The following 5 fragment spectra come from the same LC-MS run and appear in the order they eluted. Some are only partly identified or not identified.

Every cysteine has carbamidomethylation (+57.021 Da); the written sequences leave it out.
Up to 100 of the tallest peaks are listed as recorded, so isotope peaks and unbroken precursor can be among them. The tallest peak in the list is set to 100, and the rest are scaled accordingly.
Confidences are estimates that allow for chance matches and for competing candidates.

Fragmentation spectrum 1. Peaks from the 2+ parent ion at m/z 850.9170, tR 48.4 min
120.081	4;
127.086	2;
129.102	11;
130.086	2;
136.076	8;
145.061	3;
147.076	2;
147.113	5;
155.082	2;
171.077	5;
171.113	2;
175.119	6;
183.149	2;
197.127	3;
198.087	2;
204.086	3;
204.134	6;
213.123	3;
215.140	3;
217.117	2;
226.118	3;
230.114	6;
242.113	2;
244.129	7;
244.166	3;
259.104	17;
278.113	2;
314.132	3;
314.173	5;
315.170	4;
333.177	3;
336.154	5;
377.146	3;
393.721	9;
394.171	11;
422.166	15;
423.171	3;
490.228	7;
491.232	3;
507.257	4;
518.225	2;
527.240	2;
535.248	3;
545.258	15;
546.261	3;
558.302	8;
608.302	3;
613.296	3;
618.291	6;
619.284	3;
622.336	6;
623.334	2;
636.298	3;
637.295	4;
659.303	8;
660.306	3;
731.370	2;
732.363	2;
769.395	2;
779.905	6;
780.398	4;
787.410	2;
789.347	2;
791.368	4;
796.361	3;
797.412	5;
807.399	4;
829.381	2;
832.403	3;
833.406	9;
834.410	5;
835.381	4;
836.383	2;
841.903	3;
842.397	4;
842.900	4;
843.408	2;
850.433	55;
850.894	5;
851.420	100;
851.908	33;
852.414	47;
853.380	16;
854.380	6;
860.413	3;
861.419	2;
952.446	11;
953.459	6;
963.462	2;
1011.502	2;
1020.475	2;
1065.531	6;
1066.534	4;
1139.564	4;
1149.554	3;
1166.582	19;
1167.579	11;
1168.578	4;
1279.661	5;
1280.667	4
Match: SGNYITIVGHNPDEGK
Match confidence: very high
Peak labels: 147.113 y1, 204.134 y2, 333.177 y3, 545.258 y5, 659.303 y6, 796.361 y7, 853.380 y8, 952.446 y9, 1065.531 y10, 1166.582 y11, 1279.661 y12, 807.399 y15(2+), 145.061 b2, 259.104 b3, 422.166 b4, 535.248 b5, 636.298 b6, 129.102 y1-18, 130.086 y1-17, 315.170 y3-18, 527.240 y5-18, 1149.554 y11-17, 518.225 b5-17, 618.291 b6-18, 731.370 b7-18, 732.363 b7-17, 394.171 a4, 507.257 a5, 608.302 a6, 841.903 parent-18(2+), 842.397 parent-17(2+), 197.127 internal-IT-18, 215.140 internal-IT, 278.113 internal-NY, 136.076 immonium Y, 423.171 b4 iso1, 546.261 y5 iso1, 660.306 y6 iso1, 842.900 parent-17(2+) iso1, 843.408 parent-17(2+) iso2, 854.380 y8 iso1, 1066.534 y10 iso1, 1167.579 y11 iso1, 1168.578 y11 iso2, 1280.667 y12 iso1

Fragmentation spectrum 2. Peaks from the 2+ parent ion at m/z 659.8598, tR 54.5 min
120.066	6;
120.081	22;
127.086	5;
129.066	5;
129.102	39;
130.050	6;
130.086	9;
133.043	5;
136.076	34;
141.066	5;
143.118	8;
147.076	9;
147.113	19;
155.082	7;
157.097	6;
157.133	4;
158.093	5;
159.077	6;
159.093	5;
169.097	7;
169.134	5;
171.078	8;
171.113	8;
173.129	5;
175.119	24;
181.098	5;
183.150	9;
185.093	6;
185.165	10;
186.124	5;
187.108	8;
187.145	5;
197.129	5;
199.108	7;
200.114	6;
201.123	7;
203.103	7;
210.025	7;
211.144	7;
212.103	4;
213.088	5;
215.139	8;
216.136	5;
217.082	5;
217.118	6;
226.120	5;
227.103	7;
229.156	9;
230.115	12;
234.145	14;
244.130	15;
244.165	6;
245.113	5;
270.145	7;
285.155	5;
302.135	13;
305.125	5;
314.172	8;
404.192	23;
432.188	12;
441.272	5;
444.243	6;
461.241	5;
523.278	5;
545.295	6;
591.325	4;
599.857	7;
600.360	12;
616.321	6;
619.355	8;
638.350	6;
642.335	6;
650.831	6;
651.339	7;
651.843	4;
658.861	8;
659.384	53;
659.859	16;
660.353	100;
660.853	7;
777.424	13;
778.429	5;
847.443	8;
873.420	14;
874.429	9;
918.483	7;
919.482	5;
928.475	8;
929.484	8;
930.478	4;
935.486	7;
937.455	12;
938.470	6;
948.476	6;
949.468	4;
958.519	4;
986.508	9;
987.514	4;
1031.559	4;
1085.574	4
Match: [Carbamyl]-RPFTAEQIVSK
Match confidence: moderate
Peak labels: 147.113 y1, 234.145 y2, 616.321 b5, 873.420 b7, 986.508 b8, 1085.574 b9, 129.102 y1-18, 130.086 y1-17, 216.136 y2-18, 217.118 y2-17, 659.859 parent(2+), 120.081 immonium F, 874.429 b7 iso1, 987.514 b8 iso1

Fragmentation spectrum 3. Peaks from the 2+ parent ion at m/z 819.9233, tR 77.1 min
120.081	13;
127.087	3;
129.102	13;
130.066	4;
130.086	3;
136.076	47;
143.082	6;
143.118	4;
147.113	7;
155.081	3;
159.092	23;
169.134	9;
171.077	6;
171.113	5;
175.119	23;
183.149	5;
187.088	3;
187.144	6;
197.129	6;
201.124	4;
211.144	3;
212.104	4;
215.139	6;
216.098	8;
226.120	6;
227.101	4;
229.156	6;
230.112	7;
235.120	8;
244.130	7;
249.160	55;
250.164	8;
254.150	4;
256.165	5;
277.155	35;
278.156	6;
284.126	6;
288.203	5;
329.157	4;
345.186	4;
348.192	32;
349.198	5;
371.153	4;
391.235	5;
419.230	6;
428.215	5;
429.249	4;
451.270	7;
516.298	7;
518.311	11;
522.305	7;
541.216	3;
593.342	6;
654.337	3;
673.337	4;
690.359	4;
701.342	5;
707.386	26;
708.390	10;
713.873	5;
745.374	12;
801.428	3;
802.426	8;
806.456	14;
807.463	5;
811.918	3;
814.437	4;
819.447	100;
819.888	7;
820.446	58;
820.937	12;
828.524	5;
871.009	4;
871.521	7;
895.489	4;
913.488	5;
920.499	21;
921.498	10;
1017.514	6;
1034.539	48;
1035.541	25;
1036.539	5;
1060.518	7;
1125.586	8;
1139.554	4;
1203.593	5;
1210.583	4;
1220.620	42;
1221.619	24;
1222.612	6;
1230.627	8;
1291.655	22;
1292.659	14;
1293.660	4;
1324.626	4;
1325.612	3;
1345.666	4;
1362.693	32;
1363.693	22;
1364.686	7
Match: YIAAWNNVNAAYVR[Methyl]
Match confidence: very low
Peak labels: 288.203 y2, 451.270 y3, 522.305 y4, 593.342 y5, 707.386 y6, 806.456 y7, 920.499 y8, 1034.539 y9, 1220.620 y10, 1291.655 y11, 1362.693 y12, 277.155 b2, 348.192 b3, 419.230 b4, 690.359 y6-17, 1017.514 y9-17, 1203.593 y10-17, 1345.666 y12-17, 673.337 y12-17(2+), 701.342 b6-18, 249.160 a2, 391.235 a4, 143.082 internal-AA, 256.165 internal-IAA, 136.076 immonium Y, 159.092 immonium W, 250.164 a2 iso1, 278.156 b2 iso1, 349.198 b3 iso1, 708.390 y6 iso1, 807.463 y7 iso1, 921.498 y8 iso1, 1035.541 y9 iso1, 1036.539 y9 iso2, 1221.619 y10 iso1, 1222.612 y10 iso2, 1292.659 y11 iso1, 1293.660 y11 iso2, 1363.693 y12 iso1, 1364.686 y12 iso2

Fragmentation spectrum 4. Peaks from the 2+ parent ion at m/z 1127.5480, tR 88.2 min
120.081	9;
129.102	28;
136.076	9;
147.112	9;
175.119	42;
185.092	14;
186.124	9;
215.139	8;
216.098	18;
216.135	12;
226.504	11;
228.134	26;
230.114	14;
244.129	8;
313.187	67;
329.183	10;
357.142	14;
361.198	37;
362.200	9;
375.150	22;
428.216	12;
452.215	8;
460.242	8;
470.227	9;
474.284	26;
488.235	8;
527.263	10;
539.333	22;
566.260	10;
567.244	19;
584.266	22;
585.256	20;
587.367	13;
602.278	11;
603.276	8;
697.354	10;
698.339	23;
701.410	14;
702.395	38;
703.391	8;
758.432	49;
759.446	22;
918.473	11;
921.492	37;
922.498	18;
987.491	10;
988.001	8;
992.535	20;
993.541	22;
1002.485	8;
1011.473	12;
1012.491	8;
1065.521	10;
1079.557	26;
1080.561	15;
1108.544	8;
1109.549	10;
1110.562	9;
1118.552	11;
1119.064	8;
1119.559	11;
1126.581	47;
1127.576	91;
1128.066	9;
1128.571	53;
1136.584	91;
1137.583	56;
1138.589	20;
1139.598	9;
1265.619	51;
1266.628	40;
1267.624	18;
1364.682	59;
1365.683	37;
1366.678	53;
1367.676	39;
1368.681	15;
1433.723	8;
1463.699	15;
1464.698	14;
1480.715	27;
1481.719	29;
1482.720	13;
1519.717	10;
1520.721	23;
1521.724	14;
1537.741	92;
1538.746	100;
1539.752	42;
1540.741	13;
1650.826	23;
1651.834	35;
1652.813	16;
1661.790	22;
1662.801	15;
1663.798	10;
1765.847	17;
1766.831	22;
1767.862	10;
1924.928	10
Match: LNTGTDLGNTEGSAYGNLLWR isolated at M+2
Match confidence: moderate
Close rivals: LNTGTDLGN[Deamidated]TEGSAYGNLLWR isolated at M+1 (very low)
The 1 Da shift has two readings: isotope or deamidation.
Peak labels, assuming the first: 175.119 y1, 361.198 y2, 474.284 y3, 587.367 y4, 701.410 y5, 758.432 y6, 921.492 y7, 992.535 y8, 1079.557 y9, 1136.584 y10, 1265.619 y11, 1366.678 y12, 1480.715 y13, 1537.741 y14, 1650.826 y15, 1765.847 y16, 228.134 b2, 329.183 b3, 602.278 b6, 1463.699 y13-17, 1519.717 y14-18, 1520.721 y14-17, 470.227 b5-17, 584.266 b6-18, 585.256 b6-17, 697.354 b7-18, 698.339 b7-17, 216.098 internal-NT, 375.150 internal-TGTD, 136.076 immonium Y, 362.200 y2 iso1, 603.276 b6 iso1, 922.498 y7 iso1, 993.541 y8 iso1, 1080.561 y9 iso1, 1137.583 y10 iso1, 1138.589 y10 iso2, 1139.598 y10 iso3, 1266.628 y11 iso1, 1267.624 y11 iso2, 1367.676 y12 iso1, 1368.681 y12 iso2, 1464.698 y13-17 iso1, 1481.719 y13 iso1, 1482.720 y13 iso2, 1521.724 y14-17 iso1, 1538.746 y14 iso1, 1539.752 y14 iso2, 1651.834 y15 iso1

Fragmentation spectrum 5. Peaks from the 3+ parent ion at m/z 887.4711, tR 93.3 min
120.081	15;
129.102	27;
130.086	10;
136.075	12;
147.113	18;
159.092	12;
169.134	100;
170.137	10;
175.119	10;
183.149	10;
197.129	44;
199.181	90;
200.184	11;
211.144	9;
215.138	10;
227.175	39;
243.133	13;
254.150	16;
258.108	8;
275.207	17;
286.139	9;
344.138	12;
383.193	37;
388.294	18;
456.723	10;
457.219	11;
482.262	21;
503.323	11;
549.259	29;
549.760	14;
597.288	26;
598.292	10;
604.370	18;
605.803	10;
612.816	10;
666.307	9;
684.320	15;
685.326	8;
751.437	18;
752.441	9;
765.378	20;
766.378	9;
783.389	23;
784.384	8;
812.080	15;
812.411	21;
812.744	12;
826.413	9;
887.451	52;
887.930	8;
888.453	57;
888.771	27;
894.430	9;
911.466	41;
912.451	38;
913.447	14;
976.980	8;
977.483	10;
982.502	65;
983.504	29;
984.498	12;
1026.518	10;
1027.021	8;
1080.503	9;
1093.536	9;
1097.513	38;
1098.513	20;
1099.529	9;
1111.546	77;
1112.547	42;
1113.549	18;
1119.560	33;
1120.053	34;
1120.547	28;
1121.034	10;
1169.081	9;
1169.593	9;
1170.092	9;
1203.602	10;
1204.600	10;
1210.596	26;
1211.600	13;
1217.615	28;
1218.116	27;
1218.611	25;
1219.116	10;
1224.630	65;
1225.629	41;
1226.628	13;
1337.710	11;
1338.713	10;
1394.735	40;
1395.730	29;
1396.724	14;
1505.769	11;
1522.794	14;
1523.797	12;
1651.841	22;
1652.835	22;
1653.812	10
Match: not identified

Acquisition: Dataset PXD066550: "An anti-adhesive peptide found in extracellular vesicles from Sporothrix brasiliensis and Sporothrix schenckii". Organism(s): Sporothrix sp. Enzyme used for proteolysis: trypsin. MS2 spectra: HCD, acquired on Orbitrap Exploris 480.